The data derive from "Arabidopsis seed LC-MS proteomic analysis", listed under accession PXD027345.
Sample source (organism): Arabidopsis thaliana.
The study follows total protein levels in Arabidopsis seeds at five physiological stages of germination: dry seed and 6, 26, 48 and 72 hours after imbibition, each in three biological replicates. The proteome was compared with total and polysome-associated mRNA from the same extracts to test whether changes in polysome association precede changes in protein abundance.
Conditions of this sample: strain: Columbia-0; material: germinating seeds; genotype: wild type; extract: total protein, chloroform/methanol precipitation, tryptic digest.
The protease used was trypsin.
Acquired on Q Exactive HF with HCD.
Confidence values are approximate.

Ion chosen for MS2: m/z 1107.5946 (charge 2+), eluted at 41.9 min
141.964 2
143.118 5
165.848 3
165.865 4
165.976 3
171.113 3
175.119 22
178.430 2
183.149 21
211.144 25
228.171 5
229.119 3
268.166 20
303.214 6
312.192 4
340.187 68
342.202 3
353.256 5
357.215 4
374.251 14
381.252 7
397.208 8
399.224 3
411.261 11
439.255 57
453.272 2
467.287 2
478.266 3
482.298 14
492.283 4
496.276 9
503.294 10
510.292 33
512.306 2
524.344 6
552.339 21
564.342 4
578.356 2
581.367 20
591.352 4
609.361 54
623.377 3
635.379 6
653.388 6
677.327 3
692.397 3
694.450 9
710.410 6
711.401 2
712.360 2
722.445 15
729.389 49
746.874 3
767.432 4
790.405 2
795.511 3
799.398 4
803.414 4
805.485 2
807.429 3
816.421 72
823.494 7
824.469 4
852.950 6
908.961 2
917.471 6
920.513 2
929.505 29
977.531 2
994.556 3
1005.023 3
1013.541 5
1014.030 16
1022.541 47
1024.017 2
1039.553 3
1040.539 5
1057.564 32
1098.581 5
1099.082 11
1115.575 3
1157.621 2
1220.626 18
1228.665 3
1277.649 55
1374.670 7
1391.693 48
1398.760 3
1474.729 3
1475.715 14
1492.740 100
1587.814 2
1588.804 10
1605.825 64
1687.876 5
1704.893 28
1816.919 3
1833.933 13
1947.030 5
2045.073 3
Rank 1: GLPLEVITNGYQISPEEAKR, confident
Formula: C98H160N26O32
Theoretical neutral mass: 2213.1692 Da
Precursor error: +2.5 ppm
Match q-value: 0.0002
Observed mass: 2213.175 Da
Order taken from the database: G1-L2, P15-E16
Identified fragments: 175.119 is y(1) +R | 303.214 is y(2) +K | 374.251 is y(3) +A | 503.294 is y(4) +E | 729.389 is y(6) +PE | 816.421 is y(7) +S | 929.505 is y(8) +I | 1057.564 is y(9) +Q | 1220.626 is y(10) +Y | 1277.649 is y(11) +G | 1391.693 is y(12) +N | 1492.740 is y(13) +T | 746.874 is y(13)²⁺ | 1605.825 is y(14) +I | 803.414 is y(14)²⁺ | 1704.893 is y(15) +V | 852.950 is y(15)²⁺ | 1833.933 is y(16) +E | 917.471 is y(16)²⁺ | 1947.030 is y(17) +L | 1022.541 is y(18)²⁺ +P | 171.113 is b(2) +GL | 268.166 is b(3) +P | 381.252 is b(4) +L | 510.292 is b(5) +E | 609.361 is b(6) +V | 722.445 is b(7) +I | 823.494 is b(8) +T | 994.556 is b(10) +NG | 1157.621 is b(11) +Y | 1398.760 is b(13) +QI | 712.360 is y(6)-NH3 | 799.398 is y(7)-NH3 | 1039.553 is y(9)-H2O | 1040.539 is y(9)-NH3 | 1374.670 is y(12)-NH3 | 1474.729 is y(13)-H2O | 1475.715 is y(13)-NH3 | 1587.814 is y(14)-H2O | 1588.804 is y(14)-NH3 | 1687.876 is y(15)-NH3 | 1816.919 is y(16)-NH3 | 908.961 is y(16)-NH3²⁺ | 1013.541 is y(18)-H2O²⁺ | 1014.030 is y(18)-NH3²⁺ | 492.283 is b(5)-H2O | 591.352 is b(6)-H2O | 805.485 is b(8)-H2O | 920.513 is b(9)-NH3 | 977.531 is b(10)-NH3 | 143.118 is a(2) | 353.256 is a(4) | 482.298 is a(5) | 581.367 is a(6) | 694.450 is a(7) | 1098.581 is precursor-H2O²⁺ | 1099.082 is precursor-NH3²⁺ | 183.149 is LP-CO internal | 211.144 is LP internal | 229.119 is EV internal | 340.187 is PLE internal | 342.202 is LEV internal | 439.255 is PLEV internal | 453.272 is LPLE internal | 552.339 is PLEVI internal | 653.388 is PLEVIT internal